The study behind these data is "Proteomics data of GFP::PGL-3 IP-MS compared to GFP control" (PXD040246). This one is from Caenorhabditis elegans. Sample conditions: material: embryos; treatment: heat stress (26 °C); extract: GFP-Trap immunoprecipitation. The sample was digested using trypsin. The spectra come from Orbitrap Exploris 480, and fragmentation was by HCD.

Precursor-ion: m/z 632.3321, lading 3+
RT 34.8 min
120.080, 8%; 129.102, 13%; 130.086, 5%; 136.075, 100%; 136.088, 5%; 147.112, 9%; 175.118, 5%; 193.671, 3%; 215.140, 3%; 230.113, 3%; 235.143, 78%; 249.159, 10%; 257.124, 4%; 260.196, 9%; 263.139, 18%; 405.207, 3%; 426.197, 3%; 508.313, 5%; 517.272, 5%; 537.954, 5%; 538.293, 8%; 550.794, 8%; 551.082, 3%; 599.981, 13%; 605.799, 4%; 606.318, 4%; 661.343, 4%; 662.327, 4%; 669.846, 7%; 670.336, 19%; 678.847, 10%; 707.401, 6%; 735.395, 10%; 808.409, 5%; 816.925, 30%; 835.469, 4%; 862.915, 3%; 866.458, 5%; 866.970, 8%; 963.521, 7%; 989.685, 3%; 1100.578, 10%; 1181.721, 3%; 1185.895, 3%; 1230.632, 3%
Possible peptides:
  YVYLQQHQQAQTFLK, probability 99%
Modifications: none
Formula: C88H131N23O24
Theoretical neutral mass: 1893.9737 Da
Precursor mass error: +0.4 ppm
Share of listed intensity explained: 80%
Cleavages seen: 11 of 14
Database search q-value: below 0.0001
From protein: Defective in germ line development protein 3 (gld-3, Q95ZK7)
Residues: 537-551
Measured neutral mass: 1893.974 Da
Identified fragments: 147.112 y1, 260.196 y2, 508.313 y4, 707.401 y6, 835.469 y7, 963.521 y8, 1100.578 y9, 550.794 y9 2+, 678.847 y11 2+, 735.395 y12 2+, 816.925 y13 2+, 866.458 y14 2+, 263.139 b2, 426.197 b3, 129.102 y1-H2O, 130.086 y1-NH3, 606.318 y10-NH3 2+, 669.846 y11-H2O 2+, 670.336 y11-NH3 2+, 808.409 y13-NH3 2+, 235.143 a2, 230.113 internal QT, 257.124 internal QQ, 120.080 imm F, 136.075 imm Y